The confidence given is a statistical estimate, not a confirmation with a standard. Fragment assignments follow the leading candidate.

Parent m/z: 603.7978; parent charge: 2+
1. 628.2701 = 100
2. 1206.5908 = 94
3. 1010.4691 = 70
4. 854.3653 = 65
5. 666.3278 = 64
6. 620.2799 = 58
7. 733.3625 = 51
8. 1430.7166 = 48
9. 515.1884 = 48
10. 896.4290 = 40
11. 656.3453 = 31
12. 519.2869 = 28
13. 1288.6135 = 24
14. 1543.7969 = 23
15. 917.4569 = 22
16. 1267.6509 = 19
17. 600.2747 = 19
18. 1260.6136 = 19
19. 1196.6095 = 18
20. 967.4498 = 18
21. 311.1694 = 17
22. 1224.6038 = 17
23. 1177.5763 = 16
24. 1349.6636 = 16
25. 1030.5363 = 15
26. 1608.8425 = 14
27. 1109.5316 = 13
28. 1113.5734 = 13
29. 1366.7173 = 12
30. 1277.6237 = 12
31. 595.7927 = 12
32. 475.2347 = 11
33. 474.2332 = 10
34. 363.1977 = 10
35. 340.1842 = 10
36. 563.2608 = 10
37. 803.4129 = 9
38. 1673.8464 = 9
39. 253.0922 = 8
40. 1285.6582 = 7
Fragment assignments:
- y_4, 563.2608
- y_5 +G, 620.2799
- y_6 +I, 733.3625
- y_7 +Y, 896.4290
- y_8 +N, 1010.4691
- y_9 +V, 1109.5316
- b_3 +PVN, 311.1694
- b_4 +Y, 474.2332
- p, 1206.5908
Best candidate: PVNYIGEC[+57.0215]VR
Reliability: 99%
Modifications: carbamidomethylation on C8; Formula: C52H83N15O16S; Mass error: -4.3 ppm; Matched intensity: 33%; Bond coverage: 6 of 9; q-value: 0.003; Source protein: Presequence protease, mitochondrial (Pitrm1, Q8K411); Residues: 861-870; Measured neutral mass: 1205.581 Da; Residues whose order the peaks leave open: E7-R10

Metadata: The sample was obtained from Mus musculus. Sample details: treatment: proximity-dependent biotinylation of Lima1 interactors; extract: anti-biotin antibody enrichment of biotinylated peptides. Protease: trypsin. Analysis was carried out on timsTOF Pro. Fragment m/z values are singly charged equivalents where a charge could be assigned, and as recorded otherwise.